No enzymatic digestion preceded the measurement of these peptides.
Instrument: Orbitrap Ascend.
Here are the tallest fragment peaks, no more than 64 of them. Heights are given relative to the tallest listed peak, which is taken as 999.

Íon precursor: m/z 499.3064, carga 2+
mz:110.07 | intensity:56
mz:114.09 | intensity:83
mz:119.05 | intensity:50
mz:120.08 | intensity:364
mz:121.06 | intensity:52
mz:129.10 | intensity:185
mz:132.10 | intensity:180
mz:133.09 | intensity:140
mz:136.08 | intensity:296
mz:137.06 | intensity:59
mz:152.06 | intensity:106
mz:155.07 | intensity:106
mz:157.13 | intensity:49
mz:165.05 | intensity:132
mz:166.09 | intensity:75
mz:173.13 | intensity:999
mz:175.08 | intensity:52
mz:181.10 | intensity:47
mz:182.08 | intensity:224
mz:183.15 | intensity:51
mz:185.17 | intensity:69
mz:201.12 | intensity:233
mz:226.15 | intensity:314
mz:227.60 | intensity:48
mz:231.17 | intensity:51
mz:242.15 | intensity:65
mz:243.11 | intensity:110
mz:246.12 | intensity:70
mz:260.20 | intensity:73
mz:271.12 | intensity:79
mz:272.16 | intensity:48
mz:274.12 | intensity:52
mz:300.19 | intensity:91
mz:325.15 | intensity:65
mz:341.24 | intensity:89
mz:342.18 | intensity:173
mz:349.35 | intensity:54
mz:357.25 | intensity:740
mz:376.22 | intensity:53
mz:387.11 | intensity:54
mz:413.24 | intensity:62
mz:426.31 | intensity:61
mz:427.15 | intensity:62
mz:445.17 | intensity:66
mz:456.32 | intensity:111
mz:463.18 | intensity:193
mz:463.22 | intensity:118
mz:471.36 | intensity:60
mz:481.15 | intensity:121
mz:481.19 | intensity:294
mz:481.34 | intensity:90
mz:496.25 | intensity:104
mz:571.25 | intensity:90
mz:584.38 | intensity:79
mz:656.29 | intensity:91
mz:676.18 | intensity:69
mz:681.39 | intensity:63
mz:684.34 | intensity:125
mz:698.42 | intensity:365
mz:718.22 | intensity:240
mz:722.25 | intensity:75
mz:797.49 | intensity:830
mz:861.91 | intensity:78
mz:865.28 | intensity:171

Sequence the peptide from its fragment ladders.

A precursor at m/z 499.3064 with charge 2+ means a neutral mass of 996.598 Da.

From the C-terminus, the y series, with water plus one proton (19.018) as its origin:
y1 132.10: +113.08 = L/I
y2 260.20: +128.10 = K
y3 357.25: +97.05 = P
y4 456.32: +99.07 = V
y5 584.38: +128.06 = Q
y6 698.42: +114.04 = N
y7 797.49: +99.07 = V
From the final y ion to the full peptide (MH+): 200.12 = a gap (could be L/I + S, or T + V, in either order)

The b-ion series, read from the N-terminus, with a start of 1.007 (one proton):
b2 201.12: +200.11 = a gap (could be L/I + S, or T + V, in either order)
b3 300.19: +99.07 = V

Combined: [gap 200.11]VNQVPKL. These steps give only the mass of each gap. Leu and Ile weigh the same, so both are written L.

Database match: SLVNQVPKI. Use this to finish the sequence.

- SL: calculated 200.116, observed 200.11
Peptide mass: 996.597 Da (calculated).

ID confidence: 99%
Annotated peaks:
* 114.09 = y(1)-H2O
* 132.10 = y(1)
* 173.13 = a(2)
* 201.12 = b(2)
* 260.20 = y(2)
* 300.19 = b(3)
* 342.18 = int. VNQ
* 357.25 = y(3)
* 456.32 = y(4)
* 584.38 = y(5)
* 681.39 = y(6)-NH3
* 698.42 = y(6)
* 797.49 = y(7)